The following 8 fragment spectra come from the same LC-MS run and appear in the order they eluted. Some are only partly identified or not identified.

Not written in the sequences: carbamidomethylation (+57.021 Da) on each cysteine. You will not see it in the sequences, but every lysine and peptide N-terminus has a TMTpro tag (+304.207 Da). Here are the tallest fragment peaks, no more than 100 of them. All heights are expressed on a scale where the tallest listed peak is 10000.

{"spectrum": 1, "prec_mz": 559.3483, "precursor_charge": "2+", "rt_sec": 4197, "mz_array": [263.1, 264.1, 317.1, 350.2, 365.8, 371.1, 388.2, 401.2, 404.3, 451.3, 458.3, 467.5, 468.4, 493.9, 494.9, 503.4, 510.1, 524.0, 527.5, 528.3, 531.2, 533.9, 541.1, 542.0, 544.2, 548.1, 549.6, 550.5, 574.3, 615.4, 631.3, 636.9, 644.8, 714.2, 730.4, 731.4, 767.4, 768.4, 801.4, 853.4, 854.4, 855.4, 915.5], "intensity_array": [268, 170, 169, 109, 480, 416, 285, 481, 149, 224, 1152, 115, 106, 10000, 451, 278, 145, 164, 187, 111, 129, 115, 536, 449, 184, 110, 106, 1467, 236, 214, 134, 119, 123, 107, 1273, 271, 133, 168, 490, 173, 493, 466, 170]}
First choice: VVAGVANAL - 0.99
Termini: one end was not made by the enzyme
Labelled peaks: y4 = 388.2, y7 = 615.4, b2 = 503.4, b3 = 574.3, b5 = 730.4, b6 = 801.4, y4-17 = 371.1, precursor-18^2 = 550.5, b5 13C = 731.4

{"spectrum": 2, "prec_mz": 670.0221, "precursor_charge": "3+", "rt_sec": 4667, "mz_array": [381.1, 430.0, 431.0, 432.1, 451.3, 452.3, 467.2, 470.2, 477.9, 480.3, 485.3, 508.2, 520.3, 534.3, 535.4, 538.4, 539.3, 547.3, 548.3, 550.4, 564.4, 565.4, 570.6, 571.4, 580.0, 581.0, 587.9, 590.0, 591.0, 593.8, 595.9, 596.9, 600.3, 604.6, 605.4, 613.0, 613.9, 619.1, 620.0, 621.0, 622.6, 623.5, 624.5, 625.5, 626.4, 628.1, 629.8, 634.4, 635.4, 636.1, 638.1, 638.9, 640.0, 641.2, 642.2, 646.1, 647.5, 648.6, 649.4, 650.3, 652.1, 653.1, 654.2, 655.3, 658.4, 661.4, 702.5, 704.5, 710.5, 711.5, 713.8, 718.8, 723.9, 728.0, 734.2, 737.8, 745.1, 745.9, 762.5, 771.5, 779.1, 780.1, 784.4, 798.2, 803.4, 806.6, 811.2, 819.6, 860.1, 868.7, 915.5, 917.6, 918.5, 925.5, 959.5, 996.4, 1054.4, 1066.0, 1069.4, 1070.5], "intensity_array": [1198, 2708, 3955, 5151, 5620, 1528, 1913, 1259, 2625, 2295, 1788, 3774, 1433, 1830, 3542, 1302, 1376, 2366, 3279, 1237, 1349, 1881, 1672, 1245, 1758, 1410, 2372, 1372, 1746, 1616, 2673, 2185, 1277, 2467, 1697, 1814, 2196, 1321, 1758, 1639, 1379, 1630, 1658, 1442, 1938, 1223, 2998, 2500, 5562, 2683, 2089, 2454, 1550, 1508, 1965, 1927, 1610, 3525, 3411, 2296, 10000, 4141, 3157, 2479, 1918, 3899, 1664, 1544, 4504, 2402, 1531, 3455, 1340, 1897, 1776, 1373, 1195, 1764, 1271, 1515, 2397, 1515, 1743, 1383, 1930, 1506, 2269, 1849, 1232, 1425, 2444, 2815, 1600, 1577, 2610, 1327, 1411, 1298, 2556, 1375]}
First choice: ELYTQN[Deamidated]GILHMLDR - 0.95
Species: Homo sapiens
Labelled peaks: y4 = 534.3, y6 = 784.4, y8^2 = 477.9, y9 = 1069.4, y9^2 = 535.4, b2 = 547.3, b3 = 710.5, b6 = 1054.4, b8^2 = 613.0, b11^2 = 803.4, b12^2 = 860.1, b13^2 = 917.6, b3 13C = 711.5, y9 13C = 1070.5

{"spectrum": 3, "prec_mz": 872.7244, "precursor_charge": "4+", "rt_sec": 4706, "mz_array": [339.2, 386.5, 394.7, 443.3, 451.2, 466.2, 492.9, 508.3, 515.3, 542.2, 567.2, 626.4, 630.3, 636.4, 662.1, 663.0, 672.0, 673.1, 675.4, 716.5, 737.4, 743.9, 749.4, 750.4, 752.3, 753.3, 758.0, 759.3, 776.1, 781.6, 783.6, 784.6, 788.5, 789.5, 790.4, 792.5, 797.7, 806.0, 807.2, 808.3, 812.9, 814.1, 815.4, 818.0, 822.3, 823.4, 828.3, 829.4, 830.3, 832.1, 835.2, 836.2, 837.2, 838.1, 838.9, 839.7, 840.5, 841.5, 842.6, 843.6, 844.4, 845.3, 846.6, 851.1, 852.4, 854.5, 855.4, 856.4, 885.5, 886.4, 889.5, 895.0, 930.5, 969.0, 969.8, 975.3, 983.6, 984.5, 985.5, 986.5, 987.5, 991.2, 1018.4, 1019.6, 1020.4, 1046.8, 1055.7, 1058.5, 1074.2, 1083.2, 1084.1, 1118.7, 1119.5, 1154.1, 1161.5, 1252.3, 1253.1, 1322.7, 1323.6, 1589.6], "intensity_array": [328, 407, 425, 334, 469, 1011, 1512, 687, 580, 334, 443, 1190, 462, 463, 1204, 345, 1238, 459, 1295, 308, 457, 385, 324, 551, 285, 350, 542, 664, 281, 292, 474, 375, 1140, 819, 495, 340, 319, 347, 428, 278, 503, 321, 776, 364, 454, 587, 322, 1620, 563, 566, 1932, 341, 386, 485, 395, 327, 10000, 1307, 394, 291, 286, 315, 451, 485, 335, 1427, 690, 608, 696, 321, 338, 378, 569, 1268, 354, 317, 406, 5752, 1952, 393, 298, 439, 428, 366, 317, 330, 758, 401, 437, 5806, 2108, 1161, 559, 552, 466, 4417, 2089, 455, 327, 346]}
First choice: LQEPLVPVAAPMPQSGPQPNLETPPQPPPR isolated at M+1 - 0.99
Species: Homo sapiens
Labelled peaks: y4 = 466.2, y7 = 788.5, y8 = 889.5, y12^2 = 672.0, y15^2 = 812.9, y18^2 = 969.0, y20^2 = 1083.2, y21^2 = 1118.7, y22^2 = 1154.1, y24^2 = 1252.3, b3 = 675.4, b5 = 885.5, b6 = 984.5, b6^2 = 492.9, b9^2 = 626.4, b10 = 1322.7, b10^2 = 662.1, b5 13C = 886.4, b6 13C = 985.5, b10 13C = 1323.6

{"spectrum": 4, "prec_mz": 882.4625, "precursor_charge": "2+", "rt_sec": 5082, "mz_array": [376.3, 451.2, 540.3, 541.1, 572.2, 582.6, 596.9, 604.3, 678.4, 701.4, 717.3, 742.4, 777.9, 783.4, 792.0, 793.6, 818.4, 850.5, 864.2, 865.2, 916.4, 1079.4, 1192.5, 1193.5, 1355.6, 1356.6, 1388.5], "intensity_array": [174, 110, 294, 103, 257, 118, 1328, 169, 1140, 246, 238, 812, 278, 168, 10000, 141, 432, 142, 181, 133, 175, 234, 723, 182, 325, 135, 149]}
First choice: APEVSQYIYQVY - 0.90
Species: Homo sapiens
Termini: one end was not made by the enzyme
Labelled peaks: y4 = 572.2, b4 = 701.4, b6 = 916.4, b7 = 1079.4, b8 = 1192.5, b9 = 1355.6, b8 13C = 1193.5, b9 13C = 1356.6

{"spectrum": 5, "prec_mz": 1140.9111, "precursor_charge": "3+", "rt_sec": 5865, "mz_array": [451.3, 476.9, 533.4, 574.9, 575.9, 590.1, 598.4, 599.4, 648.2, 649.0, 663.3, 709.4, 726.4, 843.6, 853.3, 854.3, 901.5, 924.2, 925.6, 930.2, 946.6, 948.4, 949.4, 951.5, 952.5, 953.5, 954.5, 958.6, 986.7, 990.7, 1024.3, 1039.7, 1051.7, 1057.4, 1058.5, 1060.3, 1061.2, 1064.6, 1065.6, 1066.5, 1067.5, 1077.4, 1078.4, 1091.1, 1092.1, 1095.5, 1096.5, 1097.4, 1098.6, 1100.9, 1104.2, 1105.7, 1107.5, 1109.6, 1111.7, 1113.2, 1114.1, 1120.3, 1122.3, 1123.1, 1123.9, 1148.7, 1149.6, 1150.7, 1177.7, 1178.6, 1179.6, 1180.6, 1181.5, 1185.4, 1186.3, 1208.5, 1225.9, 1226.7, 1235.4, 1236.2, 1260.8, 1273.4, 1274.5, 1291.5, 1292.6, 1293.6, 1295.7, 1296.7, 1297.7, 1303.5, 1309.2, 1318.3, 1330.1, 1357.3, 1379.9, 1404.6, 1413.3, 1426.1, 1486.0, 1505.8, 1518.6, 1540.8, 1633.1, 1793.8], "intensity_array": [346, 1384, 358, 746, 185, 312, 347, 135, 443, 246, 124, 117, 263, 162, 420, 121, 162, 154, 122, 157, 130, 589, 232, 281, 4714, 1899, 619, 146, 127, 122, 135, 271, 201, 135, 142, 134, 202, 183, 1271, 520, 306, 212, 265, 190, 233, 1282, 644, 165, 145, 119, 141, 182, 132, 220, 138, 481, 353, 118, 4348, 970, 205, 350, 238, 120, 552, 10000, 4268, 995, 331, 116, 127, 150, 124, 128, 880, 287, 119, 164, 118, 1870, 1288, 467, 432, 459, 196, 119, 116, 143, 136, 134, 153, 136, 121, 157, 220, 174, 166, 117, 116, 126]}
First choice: SSEMNVLIPTEGGDFN[Deamidated]EFPVPEQFK - 0.80 or SSEMN[Deamidated]VLIPTEGGDFNEFPVPEQFK - 0.05
Species: Homo sapiens
Labelled peaks for the first candidate: y1 = 451.3, y2 = 598.4, y3 = 726.4, y5 = 952.5, y6 = 1051.7, y7 = 1148.7, y7^2 = 574.9, y8 = 1295.7, y17^2 = 1122.3, b5 = 853.3, b7 = 1065.6, y5^2 or b6^2 = 476.9, b8 or y18^2 = 1178.6, y19^2 or b20^2 = 1235.4, y2 13C = 599.4, b5 13C = 854.3, y5 13C = 953.5, b7 13C = 1066.5, y7 13C = 1149.6

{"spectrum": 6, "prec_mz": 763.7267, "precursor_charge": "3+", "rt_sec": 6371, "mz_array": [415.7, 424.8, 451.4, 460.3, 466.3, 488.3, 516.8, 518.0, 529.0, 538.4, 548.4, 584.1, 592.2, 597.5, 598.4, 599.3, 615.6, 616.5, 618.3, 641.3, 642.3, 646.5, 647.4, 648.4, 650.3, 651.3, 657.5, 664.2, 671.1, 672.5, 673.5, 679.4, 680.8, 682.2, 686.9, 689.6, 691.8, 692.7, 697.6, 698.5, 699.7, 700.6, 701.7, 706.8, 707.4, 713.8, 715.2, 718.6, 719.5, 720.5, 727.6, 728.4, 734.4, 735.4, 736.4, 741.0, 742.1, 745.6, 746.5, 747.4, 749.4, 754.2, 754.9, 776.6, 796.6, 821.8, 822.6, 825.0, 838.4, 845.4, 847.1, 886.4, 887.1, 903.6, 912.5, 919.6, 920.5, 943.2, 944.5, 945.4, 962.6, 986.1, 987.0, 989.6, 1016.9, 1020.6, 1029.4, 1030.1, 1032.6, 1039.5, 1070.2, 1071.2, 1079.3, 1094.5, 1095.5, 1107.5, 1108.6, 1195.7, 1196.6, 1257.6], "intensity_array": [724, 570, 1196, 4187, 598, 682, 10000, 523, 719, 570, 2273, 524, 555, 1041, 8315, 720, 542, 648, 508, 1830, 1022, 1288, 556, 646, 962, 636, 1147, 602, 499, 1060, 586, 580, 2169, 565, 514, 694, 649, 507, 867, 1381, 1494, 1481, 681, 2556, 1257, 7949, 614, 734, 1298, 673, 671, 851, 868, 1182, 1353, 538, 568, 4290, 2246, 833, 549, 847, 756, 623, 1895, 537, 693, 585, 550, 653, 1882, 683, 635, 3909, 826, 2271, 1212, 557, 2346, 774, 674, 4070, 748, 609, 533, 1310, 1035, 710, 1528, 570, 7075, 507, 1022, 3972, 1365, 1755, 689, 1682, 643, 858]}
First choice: DVVTEAIYPEAVTMFSVN - 0.90
Species: Homo sapiens
Termini: one end was not made by the enzyme
Labelled peaks: y4 = 466.3, y6 = 698.5, y10 = 1094.5, y11 = 1257.6, b3 = 618.3, b4 = 719.5, b6 = 919.6, b6^2 = 460.3, b7 = 1032.6, b7^2 = 516.8, b8 = 1195.7, b8^2 = 598.4, b12^2 = 796.6, b13^2 = 847.1, b14^2 = 912.5, b15^2 = 986.1, b17^2 = 1079.3, b14-18^2 = 903.6, b16-18^2 = 1020.6, b17-18^2 = 1070.2, b4 13C = 720.5, b6 13C = 920.5, y10 13C = 1095.5, b8 13C = 1196.6

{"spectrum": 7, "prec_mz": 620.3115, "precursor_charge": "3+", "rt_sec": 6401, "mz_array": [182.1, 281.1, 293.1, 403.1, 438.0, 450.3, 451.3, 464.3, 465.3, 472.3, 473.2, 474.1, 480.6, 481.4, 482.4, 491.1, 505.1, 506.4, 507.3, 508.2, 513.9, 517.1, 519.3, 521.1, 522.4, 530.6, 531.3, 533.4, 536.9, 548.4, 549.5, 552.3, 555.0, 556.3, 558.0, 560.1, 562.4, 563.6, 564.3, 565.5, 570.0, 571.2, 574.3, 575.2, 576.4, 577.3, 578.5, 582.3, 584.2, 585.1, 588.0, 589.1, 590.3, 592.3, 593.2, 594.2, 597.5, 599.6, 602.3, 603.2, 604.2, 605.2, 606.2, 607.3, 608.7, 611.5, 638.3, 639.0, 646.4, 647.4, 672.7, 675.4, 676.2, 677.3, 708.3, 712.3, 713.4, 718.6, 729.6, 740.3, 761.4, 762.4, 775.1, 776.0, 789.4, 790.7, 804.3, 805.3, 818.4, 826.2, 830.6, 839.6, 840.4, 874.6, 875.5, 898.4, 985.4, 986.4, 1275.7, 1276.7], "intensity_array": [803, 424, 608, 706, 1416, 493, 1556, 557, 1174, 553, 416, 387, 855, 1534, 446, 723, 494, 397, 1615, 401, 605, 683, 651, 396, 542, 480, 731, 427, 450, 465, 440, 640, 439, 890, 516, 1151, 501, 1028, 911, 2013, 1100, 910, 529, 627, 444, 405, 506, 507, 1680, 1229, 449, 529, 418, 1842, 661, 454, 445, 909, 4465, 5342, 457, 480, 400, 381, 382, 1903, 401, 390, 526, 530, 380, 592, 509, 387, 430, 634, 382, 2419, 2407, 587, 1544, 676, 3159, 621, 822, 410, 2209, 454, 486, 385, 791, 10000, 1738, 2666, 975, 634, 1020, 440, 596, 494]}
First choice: LDIDISWQCLEY - 0.90
Species: Homo sapiens
Termini: one end was not made by the enzyme
Labelled peaks: y1 = 182.1, y4 = 584.2, y5 = 712.3, y6 = 898.4, y7 = 985.4, b2 = 533.4, b3 = 646.4, b4 = 761.4, b5 = 874.6, b5^2 = 438.0, b6^2 = 481.4, b8 = 1275.7, b9^2 = 718.6, b10^2 = 775.1, b11^2 = 839.6, y2-18 = 293.1, b7-18^2 = 565.5, y5 13C = 713.4, b4 13C = 762.4, b5 13C = 875.5, y7 13C = 986.4, b8 13C = 1276.7

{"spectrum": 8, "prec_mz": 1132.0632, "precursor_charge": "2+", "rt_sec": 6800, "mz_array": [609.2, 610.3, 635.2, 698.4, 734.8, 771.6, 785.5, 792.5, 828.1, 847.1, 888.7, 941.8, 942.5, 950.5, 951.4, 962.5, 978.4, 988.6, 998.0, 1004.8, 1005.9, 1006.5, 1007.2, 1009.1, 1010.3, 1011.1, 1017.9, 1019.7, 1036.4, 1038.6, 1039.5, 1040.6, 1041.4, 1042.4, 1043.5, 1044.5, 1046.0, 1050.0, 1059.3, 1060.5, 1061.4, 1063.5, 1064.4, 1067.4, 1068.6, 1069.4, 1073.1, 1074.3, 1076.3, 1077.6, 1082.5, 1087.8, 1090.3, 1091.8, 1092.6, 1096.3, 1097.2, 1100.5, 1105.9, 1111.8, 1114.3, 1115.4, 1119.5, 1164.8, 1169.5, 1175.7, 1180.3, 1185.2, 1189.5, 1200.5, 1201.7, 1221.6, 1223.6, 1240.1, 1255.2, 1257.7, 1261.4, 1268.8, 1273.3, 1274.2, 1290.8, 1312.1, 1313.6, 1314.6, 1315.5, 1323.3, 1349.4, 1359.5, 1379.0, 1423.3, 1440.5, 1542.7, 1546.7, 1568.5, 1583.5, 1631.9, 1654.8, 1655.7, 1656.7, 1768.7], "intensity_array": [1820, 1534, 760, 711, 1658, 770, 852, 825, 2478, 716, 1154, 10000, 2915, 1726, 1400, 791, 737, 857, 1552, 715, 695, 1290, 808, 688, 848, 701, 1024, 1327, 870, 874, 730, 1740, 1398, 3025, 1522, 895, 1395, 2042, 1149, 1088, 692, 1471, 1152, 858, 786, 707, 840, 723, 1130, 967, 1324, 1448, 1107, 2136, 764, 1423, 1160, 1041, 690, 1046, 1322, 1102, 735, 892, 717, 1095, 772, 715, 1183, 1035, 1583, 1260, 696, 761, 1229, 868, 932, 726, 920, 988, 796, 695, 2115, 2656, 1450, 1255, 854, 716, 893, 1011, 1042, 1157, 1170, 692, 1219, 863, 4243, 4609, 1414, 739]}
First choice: SSMGM[Oxidation]DISAIDLINIESF - 0.60 or SSM[Oxidation]GMDISAIDLINIESF - 0.05
Labelled peaks for the first candidate: y5 = 609.2, y8 = 950.5, y9 = 1063.5, y11 = 1221.6, b7 = 1042.4, b9 = 1200.5, b10 = 1313.6, b13 = 1654.8, b14 = 1768.7, b7 13C = 1043.5, y9 13C = 1064.4, b13 13C = 1655.7

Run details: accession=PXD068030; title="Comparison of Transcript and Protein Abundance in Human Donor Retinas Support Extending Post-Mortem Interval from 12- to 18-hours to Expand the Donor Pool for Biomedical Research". The analysed material came from Homo sapiens. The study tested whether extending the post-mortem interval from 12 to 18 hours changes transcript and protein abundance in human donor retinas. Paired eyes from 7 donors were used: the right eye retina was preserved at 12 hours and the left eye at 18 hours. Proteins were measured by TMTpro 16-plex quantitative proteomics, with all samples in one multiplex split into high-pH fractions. The proteins had been digested by trypsin. Peptides were fragmented with CID and the spectra were recorded on Orbitrap Eclipse. MS2 resolution: low (0.5 m/z tolerance).